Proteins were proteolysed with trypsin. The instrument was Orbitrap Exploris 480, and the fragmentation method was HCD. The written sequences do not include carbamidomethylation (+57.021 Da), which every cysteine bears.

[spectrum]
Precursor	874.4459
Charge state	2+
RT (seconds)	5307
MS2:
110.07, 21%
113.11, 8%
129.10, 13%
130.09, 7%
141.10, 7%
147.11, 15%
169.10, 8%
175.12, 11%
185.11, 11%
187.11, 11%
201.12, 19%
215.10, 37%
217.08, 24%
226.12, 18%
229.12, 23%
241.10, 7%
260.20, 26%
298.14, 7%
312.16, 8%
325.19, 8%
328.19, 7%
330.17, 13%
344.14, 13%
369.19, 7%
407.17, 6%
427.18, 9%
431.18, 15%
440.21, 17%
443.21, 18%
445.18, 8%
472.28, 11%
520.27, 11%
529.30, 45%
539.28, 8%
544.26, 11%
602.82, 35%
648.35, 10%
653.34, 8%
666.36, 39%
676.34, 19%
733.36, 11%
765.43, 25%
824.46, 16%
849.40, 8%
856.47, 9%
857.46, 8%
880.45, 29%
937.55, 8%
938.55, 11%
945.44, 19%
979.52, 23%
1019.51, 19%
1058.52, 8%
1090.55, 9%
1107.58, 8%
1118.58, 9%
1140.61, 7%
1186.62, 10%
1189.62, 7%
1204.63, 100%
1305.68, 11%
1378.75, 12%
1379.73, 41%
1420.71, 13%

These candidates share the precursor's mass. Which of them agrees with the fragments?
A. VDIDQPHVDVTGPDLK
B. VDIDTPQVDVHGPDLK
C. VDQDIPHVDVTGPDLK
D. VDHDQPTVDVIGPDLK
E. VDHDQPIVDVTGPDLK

It's B: VDIDTPQVDVHGPDLK.

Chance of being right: 99%
Fragment ions: 110.07 = imm. H, 129.10 = y1-H2O+, 130.09 = y1-NH3+, 147.11 = y1+, 187.11 = a2+, 201.12 = int DI-CO, 215.10 = b2+, 217.08 = int DT, 226.12 = int PQ, 229.12 = int DI, 260.20 = y2+, 312.16 = int IDT-H2O, 325.19 = int PQV, 328.19 = b3+, 330.17 = int IDT, 344.14 = int DID, 407.17 = int HGPD, 440.21 = int PQVD, 443.21 = b4+, 472.28 = y4+, 529.30 = y5+, 539.28 = int PQVDV, 544.26 = b5+, 602.82 = y11++, 648.35 = y6-H2O+, 653.34 = y12++, 666.36 = y6+, 676.34 = int PQVDVH, 765.43 = y7+, 880.45 = y8+, 979.52 = y9+, 1090.55 = y10-NH3+, 1107.58 = y10+, 1186.62 = y11-H2O+, 1204.63 = y11+, 1305.68 = y12+, 1420.71 = y13+